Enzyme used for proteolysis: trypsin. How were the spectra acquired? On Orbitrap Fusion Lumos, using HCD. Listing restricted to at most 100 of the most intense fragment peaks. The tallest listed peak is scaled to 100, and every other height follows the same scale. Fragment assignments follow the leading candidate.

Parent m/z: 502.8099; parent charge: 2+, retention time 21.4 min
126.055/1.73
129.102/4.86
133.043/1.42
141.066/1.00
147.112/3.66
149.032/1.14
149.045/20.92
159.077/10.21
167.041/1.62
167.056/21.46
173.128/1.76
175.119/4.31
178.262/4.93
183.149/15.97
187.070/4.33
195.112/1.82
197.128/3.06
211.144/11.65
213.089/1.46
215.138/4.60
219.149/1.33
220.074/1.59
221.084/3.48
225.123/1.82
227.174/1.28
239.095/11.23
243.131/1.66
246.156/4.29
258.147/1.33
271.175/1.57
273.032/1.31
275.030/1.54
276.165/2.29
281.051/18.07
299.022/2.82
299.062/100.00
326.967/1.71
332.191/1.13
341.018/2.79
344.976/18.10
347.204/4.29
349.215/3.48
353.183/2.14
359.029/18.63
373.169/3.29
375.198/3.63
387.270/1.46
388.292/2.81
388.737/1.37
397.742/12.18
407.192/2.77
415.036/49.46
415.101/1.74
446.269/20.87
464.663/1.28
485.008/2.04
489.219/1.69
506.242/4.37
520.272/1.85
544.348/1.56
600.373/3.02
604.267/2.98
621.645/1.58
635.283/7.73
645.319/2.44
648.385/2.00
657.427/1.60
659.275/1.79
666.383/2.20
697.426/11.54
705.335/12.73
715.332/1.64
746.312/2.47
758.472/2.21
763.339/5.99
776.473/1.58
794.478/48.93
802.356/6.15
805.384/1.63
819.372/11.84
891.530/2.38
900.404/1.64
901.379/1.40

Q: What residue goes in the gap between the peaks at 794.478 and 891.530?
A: The interval measures 97.052 and matches proline (P), residue mass 97.053.

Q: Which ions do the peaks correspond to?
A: 147.11: y1 +K, 388.29: y3 +IK, 600.37: y5 +PD, 697.43: y6 +P, 349.22: y6 2+, 794.48: y7 +P, 397.74: y7 2+, 891.53: y8 +P, 446.27: y8 2+, 211.14: b2 +LP, 129.10: y1-H2O, 776.47: y7-H2O, 388.74: y7-H2O 2+, 183.15: a2, 407.19: internal PPPD

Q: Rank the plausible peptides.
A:
1. LPPPPDIKK	99%
Likely interfering peptide: C[Carbamidomethyl]STILVQGK (2+), giving 332.19: y3, 544.35: y5, 657.43: y6, 758.47: y7